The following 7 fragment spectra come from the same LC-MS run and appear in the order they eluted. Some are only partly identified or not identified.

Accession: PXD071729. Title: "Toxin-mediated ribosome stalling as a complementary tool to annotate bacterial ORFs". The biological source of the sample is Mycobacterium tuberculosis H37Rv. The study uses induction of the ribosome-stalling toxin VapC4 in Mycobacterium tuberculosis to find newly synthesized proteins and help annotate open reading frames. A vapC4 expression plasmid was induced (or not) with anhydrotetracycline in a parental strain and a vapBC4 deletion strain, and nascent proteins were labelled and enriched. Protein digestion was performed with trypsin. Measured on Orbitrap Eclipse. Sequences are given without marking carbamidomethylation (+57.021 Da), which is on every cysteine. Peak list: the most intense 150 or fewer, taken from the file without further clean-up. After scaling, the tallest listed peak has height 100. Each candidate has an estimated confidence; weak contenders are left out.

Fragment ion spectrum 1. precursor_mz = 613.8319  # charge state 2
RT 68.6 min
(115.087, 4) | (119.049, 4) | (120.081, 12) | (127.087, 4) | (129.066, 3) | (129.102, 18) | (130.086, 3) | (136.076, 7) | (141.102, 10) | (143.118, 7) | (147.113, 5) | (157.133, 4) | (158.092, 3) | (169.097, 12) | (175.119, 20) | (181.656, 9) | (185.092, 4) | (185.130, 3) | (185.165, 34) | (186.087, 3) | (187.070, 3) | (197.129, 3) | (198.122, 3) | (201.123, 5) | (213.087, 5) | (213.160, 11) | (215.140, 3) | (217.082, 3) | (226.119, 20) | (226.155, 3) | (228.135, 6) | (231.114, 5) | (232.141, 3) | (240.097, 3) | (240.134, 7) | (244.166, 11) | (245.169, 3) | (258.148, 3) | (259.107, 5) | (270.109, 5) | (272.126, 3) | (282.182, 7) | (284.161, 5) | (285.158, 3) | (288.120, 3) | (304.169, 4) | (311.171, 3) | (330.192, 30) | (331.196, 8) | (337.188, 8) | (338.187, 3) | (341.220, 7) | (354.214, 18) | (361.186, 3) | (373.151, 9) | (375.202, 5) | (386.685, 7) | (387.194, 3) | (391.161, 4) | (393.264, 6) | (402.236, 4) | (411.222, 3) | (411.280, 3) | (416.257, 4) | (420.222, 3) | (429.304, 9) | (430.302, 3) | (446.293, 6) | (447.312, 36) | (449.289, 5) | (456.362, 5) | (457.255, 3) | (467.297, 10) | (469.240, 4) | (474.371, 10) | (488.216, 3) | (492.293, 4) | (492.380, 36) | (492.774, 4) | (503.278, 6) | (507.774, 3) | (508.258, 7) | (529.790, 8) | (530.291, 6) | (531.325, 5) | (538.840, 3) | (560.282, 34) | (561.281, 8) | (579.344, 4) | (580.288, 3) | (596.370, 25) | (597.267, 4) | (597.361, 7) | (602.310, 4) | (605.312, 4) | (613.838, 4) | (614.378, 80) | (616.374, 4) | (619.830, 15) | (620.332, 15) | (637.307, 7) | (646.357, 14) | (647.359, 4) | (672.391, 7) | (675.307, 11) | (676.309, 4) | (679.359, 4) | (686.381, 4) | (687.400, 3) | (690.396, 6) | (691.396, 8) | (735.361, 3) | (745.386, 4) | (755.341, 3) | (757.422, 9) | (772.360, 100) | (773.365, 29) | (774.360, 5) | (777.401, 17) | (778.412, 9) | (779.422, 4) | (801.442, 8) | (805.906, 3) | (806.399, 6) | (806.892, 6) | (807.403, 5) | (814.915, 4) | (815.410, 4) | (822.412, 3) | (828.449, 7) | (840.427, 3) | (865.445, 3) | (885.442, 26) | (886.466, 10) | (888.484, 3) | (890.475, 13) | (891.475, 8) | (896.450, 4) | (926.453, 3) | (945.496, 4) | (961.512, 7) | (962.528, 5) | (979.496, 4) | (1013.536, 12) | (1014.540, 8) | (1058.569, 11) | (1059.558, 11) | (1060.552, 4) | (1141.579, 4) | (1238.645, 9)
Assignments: 141.102 a2 | 158.092 y1-NH3 | 169.097 b2 | 175.119 y1 | 337.188 b4 | 338.187 b4 isotope | 416.257 y4 | 529.790 y10++ | 530.291 y10++ isotope | 605.312 precursor-NH3++ | 646.357 y6 | 647.359 y6 isotope | 777.401 y7 | 890.475 y8 | 891.475 y8 isotope | 961.512 y9 | 1058.569 y10
Proposed peptide: PAPALMTEAVAR
Match probability: 0.90
Intensity explained: 12%
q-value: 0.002
Protein match: D-glycerol 3-phosphate phosphatase (Rv1692, O33194)

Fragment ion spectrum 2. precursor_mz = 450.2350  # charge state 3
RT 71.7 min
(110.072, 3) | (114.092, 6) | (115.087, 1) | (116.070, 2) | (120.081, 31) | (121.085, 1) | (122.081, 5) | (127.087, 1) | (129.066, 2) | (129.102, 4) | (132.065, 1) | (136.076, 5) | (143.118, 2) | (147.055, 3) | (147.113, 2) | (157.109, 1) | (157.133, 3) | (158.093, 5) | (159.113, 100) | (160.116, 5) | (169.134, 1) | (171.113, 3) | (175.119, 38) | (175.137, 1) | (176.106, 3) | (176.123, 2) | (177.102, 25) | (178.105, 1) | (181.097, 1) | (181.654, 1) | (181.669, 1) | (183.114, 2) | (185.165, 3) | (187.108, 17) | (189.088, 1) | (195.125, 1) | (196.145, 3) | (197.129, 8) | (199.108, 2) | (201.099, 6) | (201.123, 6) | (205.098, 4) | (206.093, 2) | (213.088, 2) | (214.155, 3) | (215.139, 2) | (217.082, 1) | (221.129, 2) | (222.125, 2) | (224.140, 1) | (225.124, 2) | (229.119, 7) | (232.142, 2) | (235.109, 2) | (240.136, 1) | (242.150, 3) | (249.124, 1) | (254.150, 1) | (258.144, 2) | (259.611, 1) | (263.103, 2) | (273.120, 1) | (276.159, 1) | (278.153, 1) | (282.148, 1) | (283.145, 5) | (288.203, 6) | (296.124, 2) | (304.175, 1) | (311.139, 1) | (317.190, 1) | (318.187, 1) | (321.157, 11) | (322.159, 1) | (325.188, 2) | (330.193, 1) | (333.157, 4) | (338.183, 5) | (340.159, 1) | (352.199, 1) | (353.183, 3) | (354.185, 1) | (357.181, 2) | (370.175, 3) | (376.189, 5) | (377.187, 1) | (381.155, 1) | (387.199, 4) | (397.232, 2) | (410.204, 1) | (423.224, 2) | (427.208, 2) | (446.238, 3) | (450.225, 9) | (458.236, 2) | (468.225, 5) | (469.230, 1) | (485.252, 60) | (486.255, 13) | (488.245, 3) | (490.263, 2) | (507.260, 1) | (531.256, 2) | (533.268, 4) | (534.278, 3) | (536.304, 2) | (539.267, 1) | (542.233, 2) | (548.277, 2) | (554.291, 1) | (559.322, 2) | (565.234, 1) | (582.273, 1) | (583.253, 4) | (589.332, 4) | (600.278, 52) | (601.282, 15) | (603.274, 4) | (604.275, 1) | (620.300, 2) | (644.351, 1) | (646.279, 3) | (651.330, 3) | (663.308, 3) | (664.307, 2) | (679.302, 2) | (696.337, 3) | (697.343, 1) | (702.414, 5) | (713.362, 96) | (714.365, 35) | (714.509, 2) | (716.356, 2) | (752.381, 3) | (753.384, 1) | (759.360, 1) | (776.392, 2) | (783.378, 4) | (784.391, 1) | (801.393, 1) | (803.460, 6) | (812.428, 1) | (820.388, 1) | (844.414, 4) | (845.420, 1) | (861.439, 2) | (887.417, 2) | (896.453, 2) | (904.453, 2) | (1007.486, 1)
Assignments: 157.109 y1-H2O | 158.093 y1-NH3 | 175.119 y1 | 176.123 y1 isotope | 197.129 b2-H2O | 215.139 b2 | 458.236 y4-H2O | 488.245 y8++ | 589.332 y5 | 759.360 b7
Proposed peptide: LTSARDDLETAR as its M+1 isotope
Match probability: 0.50

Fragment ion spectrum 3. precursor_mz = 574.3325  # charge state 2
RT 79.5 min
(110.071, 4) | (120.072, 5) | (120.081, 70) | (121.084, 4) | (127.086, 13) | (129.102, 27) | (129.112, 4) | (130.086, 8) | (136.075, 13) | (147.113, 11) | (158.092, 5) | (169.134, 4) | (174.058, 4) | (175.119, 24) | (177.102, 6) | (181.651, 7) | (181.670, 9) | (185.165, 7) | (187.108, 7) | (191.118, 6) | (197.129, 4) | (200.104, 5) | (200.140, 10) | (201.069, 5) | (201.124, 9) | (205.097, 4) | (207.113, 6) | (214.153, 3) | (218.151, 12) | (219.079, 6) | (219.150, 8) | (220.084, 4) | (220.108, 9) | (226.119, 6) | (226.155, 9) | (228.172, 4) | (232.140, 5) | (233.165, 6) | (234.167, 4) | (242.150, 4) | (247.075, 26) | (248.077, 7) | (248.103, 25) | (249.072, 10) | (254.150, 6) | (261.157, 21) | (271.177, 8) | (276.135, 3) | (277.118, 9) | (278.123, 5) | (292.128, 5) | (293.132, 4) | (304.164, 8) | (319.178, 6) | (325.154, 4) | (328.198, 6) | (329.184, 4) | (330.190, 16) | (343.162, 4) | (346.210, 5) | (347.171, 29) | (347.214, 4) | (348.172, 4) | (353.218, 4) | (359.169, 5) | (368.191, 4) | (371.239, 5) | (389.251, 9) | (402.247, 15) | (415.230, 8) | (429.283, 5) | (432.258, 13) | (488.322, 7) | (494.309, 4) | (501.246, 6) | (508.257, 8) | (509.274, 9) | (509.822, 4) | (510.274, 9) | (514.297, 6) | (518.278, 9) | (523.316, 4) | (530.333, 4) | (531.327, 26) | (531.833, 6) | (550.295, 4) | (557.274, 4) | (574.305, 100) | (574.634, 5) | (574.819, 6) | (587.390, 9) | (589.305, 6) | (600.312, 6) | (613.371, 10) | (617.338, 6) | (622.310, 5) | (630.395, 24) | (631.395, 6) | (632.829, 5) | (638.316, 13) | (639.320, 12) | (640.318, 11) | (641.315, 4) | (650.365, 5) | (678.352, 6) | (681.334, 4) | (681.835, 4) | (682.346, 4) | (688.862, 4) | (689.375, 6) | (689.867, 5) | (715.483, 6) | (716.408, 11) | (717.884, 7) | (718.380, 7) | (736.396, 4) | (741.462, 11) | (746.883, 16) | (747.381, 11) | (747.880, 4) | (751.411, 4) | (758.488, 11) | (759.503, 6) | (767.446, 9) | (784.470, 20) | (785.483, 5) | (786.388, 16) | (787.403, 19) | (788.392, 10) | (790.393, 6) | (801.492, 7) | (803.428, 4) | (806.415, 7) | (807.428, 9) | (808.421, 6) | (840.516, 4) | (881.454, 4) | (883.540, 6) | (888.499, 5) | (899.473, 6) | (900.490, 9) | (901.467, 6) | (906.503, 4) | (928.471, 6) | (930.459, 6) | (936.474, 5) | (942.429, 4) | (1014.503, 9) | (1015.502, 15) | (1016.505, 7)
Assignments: 120.081 imm F | 121.084 imm F isotope | 129.112 imm R | 158.092 y1-NH3 | 175.119 y1 | 214.153 a3 | 232.140 y2 | 242.150 b3 | 319.178 y3 | 415.230 y4-NH3 | 432.258 y4 | 514.297 y5-NH3 | 531.327 y5 | 600.312 b6-NH3 | 617.338 b6 | 716.408 b7 | 888.499 y8-H2O | 906.503 y8
Proposed peptide: GALK(carb)GFVISGR
Match probability: 0.85
Intensity explained: 16%
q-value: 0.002
Protein match: Peptidase (Rv3847, P96230)

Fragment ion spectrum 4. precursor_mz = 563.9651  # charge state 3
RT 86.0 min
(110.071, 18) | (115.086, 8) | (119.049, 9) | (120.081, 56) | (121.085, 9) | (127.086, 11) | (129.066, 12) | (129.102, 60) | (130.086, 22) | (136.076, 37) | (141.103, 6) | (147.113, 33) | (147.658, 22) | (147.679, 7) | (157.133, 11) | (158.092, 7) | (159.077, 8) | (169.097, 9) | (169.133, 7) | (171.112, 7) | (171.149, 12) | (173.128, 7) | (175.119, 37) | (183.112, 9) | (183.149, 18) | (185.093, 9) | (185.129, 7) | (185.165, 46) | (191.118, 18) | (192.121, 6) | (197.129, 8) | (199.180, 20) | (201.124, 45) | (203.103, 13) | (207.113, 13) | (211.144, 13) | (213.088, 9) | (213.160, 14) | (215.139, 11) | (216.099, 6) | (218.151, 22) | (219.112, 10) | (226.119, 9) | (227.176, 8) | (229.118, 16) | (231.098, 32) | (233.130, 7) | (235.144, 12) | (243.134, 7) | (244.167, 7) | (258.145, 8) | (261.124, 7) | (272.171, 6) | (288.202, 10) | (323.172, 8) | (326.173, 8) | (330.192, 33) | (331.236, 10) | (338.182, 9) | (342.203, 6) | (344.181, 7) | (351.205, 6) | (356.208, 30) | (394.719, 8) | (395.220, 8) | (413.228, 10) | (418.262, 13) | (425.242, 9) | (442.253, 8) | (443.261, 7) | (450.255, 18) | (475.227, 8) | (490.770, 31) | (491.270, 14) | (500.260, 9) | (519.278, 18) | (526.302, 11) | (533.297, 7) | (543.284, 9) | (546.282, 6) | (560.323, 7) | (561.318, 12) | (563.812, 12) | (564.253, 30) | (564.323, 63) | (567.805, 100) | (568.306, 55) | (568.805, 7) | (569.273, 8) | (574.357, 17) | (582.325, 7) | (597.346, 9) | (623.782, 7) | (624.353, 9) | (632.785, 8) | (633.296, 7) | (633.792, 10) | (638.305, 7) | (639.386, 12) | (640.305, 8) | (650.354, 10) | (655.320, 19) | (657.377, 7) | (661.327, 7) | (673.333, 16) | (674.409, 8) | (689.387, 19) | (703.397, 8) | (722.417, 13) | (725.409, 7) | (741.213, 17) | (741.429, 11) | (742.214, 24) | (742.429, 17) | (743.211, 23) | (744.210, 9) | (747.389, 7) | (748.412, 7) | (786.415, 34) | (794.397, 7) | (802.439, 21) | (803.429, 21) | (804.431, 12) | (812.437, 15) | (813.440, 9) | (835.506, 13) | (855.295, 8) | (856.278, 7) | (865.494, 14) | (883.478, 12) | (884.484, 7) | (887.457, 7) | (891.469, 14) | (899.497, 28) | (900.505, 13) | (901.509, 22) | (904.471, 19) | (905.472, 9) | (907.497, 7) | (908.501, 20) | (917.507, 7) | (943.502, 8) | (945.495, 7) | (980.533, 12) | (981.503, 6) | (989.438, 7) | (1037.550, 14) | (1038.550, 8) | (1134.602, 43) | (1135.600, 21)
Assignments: 129.102 y1-H2O | 130.086 y1-NH3 | 147.113 y1 | 201.124 y2-NH3 | 218.151 y2 | 229.118 b4-H2O++ | 331.236 y3 | 418.262 y4 | 475.227 b4 | 574.357 y6 | 655.320 b6-H2O | 673.333 b6 | 689.387 y7 | 786.415 b7 | 803.429 y8 | 804.431 y8 isotope | 887.457 b8 | 904.471 y9 | 905.472 y9 isotope
Proposed peptide: KW(diox)GAPTITNDGVSIAK
Match probability: 0.85
Intensity explained: 18%
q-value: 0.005
Protein match: Chaperonin GroEL 2 (groEL2, P9WPE7)

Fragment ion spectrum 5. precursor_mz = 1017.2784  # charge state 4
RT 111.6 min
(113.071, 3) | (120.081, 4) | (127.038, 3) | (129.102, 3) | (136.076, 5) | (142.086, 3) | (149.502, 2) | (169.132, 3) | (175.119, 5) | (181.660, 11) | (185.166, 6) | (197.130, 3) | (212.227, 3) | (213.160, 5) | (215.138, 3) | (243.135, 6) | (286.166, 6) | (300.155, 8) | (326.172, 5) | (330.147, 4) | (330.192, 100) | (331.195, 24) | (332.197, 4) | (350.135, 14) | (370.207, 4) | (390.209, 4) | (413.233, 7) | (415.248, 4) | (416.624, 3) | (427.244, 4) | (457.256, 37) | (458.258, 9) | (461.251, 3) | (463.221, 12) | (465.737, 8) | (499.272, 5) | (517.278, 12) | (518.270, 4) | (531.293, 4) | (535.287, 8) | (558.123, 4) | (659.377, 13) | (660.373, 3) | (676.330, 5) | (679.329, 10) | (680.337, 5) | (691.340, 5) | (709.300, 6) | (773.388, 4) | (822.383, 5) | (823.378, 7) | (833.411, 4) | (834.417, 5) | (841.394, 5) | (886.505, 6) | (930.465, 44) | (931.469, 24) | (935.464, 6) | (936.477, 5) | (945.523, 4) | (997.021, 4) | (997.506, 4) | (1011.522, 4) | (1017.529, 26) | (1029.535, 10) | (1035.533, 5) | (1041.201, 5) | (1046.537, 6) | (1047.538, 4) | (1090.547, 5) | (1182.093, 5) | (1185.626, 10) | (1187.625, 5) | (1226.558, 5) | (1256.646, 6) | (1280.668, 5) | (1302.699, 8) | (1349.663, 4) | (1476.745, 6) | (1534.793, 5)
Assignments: 136.076 imm Y | 175.119 y1 | 300.155 internal-GEL | 326.172 internal-PVE | 350.135 b3 | 390.209 y3 | 461.251 y4 | 463.221 b4 | 465.737 y9++ | 691.340 y6 | 833.411 y8 | 834.417 y8 isotope | 930.465 y9 | 931.469 y9 isotope | 1011.522 y10-H2O | 1029.535 y10 | 1185.626 y12 | 1187.625 y23++ | 1476.745 y15
Proposed peptide: YGELLAAAGVPVEVHNAQTLVHGYVGYAGVVPAATEATNR as its M+1 isotope
Match probability: 0.90
Intensity explained: 27%
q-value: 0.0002
Protein match: Esterase LipI (lipI, P71668)

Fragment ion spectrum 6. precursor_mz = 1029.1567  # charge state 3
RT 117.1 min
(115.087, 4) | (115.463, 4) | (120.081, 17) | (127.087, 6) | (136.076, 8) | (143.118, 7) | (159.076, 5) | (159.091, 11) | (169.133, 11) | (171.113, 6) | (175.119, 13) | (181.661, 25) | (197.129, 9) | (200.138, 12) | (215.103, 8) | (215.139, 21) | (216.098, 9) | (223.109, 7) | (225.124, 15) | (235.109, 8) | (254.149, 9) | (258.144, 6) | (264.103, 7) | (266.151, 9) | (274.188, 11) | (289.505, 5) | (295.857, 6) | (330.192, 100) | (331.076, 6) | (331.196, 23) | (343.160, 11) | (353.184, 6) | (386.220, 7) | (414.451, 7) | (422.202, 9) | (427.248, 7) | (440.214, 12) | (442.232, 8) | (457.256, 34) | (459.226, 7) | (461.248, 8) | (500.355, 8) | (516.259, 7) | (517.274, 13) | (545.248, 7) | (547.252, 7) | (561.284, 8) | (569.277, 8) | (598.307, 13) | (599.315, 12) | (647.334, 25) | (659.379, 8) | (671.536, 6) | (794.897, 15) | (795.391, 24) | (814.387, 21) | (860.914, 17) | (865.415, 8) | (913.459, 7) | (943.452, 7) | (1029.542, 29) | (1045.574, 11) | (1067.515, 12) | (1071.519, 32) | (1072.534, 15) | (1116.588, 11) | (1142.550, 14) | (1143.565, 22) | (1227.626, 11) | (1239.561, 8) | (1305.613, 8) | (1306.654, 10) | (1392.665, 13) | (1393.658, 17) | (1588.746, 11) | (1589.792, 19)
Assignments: 120.081 imm F | 136.076 imm Y | 159.091 imm W | 175.119 y1 | 215.139 a2 | 216.098 internal-GAS | 225.124 b2-H2O | 258.144 internal-GTV | 353.184 b4-H2O | 440.214 b5-H2O | 461.248 y4 | 598.307 y5 | 599.315 y5 isotope | 794.897 y15++ | 795.391 y15++ isotope | 814.387 y7 | 913.459 y8 | 1071.519 y10 | 1142.550 y11 | 1305.613 y12 | 1392.665 y13 | 1393.658 y13 isotope | 1588.746 y15
Proposed peptide: ELGASFAEFGGWLMPVSYAGTVSEHNATR as its M+1 isotope
Match probability: 0.90
Intensity explained: 32%
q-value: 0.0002
Protein match: Aminomethyltransferase (gcvT, P9WN51)

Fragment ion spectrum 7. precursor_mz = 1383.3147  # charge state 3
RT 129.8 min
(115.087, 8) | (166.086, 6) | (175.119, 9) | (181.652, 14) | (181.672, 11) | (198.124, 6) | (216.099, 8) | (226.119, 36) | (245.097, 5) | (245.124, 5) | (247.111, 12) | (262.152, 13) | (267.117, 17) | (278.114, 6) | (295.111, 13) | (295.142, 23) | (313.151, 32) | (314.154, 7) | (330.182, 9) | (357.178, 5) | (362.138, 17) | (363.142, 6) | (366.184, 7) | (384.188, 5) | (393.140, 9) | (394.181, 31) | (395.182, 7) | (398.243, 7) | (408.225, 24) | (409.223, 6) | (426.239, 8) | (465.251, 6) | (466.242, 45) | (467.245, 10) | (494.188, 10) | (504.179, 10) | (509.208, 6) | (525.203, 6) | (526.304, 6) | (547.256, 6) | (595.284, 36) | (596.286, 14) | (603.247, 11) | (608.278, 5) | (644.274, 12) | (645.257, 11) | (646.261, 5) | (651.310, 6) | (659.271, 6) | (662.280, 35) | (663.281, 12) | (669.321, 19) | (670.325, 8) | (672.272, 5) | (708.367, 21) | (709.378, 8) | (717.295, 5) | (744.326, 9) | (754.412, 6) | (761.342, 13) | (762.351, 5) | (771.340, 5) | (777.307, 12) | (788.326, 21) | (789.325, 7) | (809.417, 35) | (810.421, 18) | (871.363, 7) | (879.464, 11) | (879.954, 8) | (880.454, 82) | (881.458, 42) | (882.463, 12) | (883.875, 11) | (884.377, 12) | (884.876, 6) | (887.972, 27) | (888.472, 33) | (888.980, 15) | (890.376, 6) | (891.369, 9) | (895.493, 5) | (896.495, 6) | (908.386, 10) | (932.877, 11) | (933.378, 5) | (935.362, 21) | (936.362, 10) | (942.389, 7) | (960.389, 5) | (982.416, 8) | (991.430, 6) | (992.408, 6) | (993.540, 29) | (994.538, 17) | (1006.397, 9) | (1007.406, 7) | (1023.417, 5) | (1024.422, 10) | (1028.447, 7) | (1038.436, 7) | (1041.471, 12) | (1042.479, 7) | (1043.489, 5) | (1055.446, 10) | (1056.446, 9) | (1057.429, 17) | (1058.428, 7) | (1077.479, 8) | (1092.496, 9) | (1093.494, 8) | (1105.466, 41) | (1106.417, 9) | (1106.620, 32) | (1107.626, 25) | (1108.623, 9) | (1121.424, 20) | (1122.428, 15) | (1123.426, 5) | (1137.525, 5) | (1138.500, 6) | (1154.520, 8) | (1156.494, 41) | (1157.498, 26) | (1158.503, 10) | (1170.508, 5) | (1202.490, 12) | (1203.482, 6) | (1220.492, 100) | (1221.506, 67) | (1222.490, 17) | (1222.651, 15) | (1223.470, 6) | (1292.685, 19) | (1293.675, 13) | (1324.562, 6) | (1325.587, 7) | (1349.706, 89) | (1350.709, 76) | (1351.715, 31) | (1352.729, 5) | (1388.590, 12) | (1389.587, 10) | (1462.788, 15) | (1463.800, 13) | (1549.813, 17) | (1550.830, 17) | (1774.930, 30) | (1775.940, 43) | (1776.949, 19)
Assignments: 175.119 y1 | 198.124 internal-PQ-CO | 216.099 internal-TN | 226.119 internal-PQ | 245.124 y2-NH3 | 247.111 internal-VM(ox) | 262.152 y2 | 267.117 internal-M(ox)F-CO | 278.114 internal-NY | 295.111 internal-M(ox)F | 295.142 internal-PQS-H2O | 313.151 internal-PQS | 314.154 internal-PQS isotope | 357.178 internal-IGAD | 362.138 internal-DVM(ox) | 363.142 internal-DVM(ox) isotope | 384.188 internal-PATN | 393.140 internal-NYD | 394.181 internal-VM(ox)F | 395.182 internal-VM(ox)F isotope | 409.223 y3 | 466.242 y4 | 467.245 y4 isotope | 494.188 internal-TNYD | 509.208 internal-DVM(ox)F | 525.203 internal-YDVM(ox) | 547.256 internal-PATNY | 595.284 y5 | 596.286 y5 isotope | 644.274 b7 | 662.280 internal-PATNYD | 663.281 internal-PATNYD isotope | 708.367 y6 | 809.417 y7 | 810.421 y7 isotope | 879.464 y17-NH3++ | 880.454 y8 | 881.458 y8 isotope | 882.463 y8 2nd isotope | 887.972 y17++ | 888.472 y17++ isotope | 888.980 y17++ 2nd isotope | 935.362 b10 | 936.362 b10 isotope | 993.540 y9 | 994.538 y9 isotope | 1105.466 b12 | 1106.620 y10 | 1107.626 y10 isotope | 1108.623 y10 2nd isotope | 1202.490 b13-H2O | 1220.492 b13 | 1292.685 y12 | 1349.706 y13 | 1350.709 y13 isotope | 1351.715 y13 2nd isotope | 1352.729 y13 3rd isotope | 1388.590 b15 | 1389.587 b15 isotope | 1462.788 y14 | 1463.800 y14 isotope | 1549.813 y15 | 1774.930 y17 | 1775.940 y17 isotope | 1776.949 y17 2nd isotope
Proposed peptide: VPMGSDGGAM(diox)GLDPATNYDVM(ox)FVPQSIGADLIATIEGFSR
Match probability: 0.80
Competing matches: VPM(diox)GSDGGAMGLDPATNYDVM(ox)FVPQSIGADLIATIEGFSR, 0.05
Same sequence; the site is what is uncertain.
Protein match: Putative acyltransferase Rv0859 (fadA, O53871)